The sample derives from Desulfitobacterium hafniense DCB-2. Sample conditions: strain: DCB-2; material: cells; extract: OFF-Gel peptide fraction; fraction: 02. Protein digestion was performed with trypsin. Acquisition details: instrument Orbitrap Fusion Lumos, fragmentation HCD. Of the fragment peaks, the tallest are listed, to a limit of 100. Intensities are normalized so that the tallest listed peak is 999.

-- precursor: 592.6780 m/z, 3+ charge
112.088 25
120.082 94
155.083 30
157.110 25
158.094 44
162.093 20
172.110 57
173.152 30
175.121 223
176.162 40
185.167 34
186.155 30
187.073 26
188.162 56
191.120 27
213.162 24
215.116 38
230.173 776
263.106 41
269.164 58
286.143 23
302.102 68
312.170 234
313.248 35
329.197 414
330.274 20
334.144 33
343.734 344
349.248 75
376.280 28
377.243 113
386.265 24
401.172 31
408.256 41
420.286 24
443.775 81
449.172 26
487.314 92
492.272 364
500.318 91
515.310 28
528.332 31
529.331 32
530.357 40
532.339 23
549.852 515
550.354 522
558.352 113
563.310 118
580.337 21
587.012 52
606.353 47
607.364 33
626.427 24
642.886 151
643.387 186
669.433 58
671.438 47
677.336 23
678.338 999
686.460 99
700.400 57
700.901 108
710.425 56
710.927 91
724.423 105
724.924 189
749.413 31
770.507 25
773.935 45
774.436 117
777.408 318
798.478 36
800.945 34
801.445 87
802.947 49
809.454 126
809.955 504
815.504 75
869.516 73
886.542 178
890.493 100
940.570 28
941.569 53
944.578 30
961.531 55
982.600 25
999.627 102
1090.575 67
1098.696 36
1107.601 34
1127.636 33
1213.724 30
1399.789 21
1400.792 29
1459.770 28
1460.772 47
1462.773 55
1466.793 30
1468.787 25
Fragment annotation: imm. R-NH3 = 112.088, imm. F = 120.082, int(PG) = 155.083, y1-H2O = 157.110, y1-NH3 = 158.094, y1 = 175.121, int(VL-CO) = 185.167, int(DA) = 187.073, int(VL) = 213.162, y2-NH3 = 215.116, tag ion = 230.173, int(ADV) = 286.143, int(DAD) = 302.102, y3-NH3 = 312.170, y3 = 329.197, y4(2+) = 343.734, a1 = 349.248, b1 = 377.243, int(DADV) = 401.172, y5(2+) = 408.256, y6(2+) = 443.775, int(EK(tmt)) = 487.314, b2 = 492.272, y7(2+) = 500.318, y8(2+) = 549.852, y8(2+) isotope = 550.354, int(AEK(tmt)) = 558.352, b3 = 563.310, y9(2+) = 607.364, y10(2+) = 642.886, y10(2+) isotope = 643.387, y4-NH3 = 669.433, int(LAEK(tmt)) = 671.438, b4 = 678.338, y4 = 686.460, y11(2+) = 700.400, b9(2+) = 724.423, a5 = 749.413, b5 = 777.408, y5-NH3 = 798.478, y5 = 815.504, y6-NH3 = 869.516, y6 = 886.542, b6 = 890.493, b7 = 961.531, y7-NH3 = 982.600, y7 = 999.627, b8 = 1090.575, y8 = 1098.696, y9 = 1213.724, y11 = 1399.789, y11 isotope = 1400.792
First choice: (tmt)-FDADVLAEK(tmt)PGR
How sure: confident
Other possibilities: none
Modified residues: a TMT 6/10/11-plex tag on the N-terminus and a TMT 6/10/11-plex tag on K9 | Formula: C74[13C]8H132N18[15N]2O23 | Error: +7.8 ppm | Intensity explained: 74% | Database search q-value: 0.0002 | Taxon: Desulfitobacterium hafniense | Neutral mass: 1775.012 Da | Order taken from the database: P10-G11